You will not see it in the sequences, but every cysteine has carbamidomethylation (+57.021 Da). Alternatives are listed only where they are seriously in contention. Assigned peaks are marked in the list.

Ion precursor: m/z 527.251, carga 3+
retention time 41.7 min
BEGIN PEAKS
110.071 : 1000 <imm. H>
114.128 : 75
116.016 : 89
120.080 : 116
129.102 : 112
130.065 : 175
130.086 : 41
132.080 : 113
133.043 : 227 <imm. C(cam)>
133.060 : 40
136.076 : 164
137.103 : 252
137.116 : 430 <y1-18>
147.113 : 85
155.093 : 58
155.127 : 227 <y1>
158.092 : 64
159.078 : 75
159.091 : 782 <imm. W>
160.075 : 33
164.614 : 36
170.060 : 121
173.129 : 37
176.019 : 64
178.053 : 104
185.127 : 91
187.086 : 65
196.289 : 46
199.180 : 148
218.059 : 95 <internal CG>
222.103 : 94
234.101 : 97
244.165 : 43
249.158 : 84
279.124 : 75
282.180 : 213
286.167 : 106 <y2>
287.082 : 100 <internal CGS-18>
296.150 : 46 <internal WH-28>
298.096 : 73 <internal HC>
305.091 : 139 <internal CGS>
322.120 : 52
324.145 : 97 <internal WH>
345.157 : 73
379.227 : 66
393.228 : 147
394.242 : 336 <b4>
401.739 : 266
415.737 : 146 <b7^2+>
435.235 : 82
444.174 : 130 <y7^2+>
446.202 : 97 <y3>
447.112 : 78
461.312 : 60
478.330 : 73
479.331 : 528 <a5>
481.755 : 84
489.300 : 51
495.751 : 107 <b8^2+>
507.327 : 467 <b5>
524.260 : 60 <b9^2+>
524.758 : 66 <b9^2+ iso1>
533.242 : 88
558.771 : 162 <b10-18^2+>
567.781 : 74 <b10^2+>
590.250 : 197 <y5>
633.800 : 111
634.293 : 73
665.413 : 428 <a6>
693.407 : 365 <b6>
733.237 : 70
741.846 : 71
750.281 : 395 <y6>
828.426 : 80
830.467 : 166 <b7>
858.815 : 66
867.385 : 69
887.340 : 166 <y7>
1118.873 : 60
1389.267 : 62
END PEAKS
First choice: R(+10)AVGIWHCGSCMK(+8)
Probability: 0.99
Also possible: n/a
PTMs: a heavy SILAC label on R1 and a heavy SILAC label on K13 | Molecular formula: C53[13C]12H104N16[15N]6O17S3 | Theoretical neutral mass: 1578.7337 Da | Matched intensity: 61% | Cleavages seen: 9 of 12 | Species: Homo sapiens | Neutral mass: 1578.731 Da

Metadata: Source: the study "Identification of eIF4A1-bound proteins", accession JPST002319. Sampled organism(s): Homo sapiens. Experimental condition: strain: HEK293; material: cells; extract: streptavidin pulldown; silac mix: light naive cells vs heavy SBP-tagged eIF4A1-expressing cells. The peptides result from digestion with trypsin. Source instrument: Q Exactive.